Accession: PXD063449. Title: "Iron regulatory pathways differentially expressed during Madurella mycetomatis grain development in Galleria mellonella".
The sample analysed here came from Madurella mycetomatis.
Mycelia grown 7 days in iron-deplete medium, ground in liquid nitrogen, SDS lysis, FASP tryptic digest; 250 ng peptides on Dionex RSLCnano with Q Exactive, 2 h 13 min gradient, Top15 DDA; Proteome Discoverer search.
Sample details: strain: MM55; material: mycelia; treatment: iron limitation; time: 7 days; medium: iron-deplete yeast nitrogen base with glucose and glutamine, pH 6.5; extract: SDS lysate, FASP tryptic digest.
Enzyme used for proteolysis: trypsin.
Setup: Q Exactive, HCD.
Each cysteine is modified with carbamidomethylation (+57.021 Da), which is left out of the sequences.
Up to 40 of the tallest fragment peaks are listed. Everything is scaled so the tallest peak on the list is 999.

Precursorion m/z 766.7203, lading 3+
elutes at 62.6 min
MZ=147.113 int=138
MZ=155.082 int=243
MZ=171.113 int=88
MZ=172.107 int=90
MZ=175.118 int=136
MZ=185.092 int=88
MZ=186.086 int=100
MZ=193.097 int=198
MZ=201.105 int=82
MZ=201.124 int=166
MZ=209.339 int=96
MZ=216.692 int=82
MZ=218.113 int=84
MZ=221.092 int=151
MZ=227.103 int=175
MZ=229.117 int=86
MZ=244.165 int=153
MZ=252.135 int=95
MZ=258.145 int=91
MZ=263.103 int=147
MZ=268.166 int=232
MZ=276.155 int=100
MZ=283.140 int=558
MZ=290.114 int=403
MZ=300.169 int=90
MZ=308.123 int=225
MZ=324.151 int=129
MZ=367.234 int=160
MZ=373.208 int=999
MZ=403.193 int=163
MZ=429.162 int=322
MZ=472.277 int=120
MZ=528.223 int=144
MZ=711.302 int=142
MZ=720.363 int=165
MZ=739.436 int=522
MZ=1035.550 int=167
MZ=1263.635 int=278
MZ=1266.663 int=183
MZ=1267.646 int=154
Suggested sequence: GYSLISEPGQPTDDVPGIVPEK (90%)
Elemental formula: C102H160N24O36 | Calculated mass: 2297.1427 Da | Matched intensity: 69% | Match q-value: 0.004 | Protein: Arginine biosynthesis bifunctional protein ArgJ, mitochondrial (MMYC01_207976, A0A175VVU7) | Organism: Madurella mycetomatis | Precursor neutral mass: 2297.139 Da | Specificity: one end was not made by the enzyme | Residues whose order the peaks leave open: G1-Y2, L4-Q10, P11-V15, P16-I18
Peak labels:
| m/z | ion |
|---|---|
| 147.113 | y1 |
| 155.082 | internal-PG |
| 171.113 | internal-GI |
| 186.086 | internal-GQ |
| 193.097 | a2 |
| 201.124 | internal-SL |
| 221.092 | b2 |
| 227.103 | internal-EP |
| 258.145 | y2-H2O |
| 268.166 | internal-PGI |
| 276.155 | y2 |
| 283.140 | internal-PGQ |
| 290.114 | b3-H2O |
| 308.123 | b3 |
| 367.234 | internal-VPGI |
| 373.208 | y3 |
| 403.193 | b4-H2O |
| 429.162 | internal-PTDD |
| 472.277 | y4 |
| 739.436 | y7 |
| 1266.663 | y12 |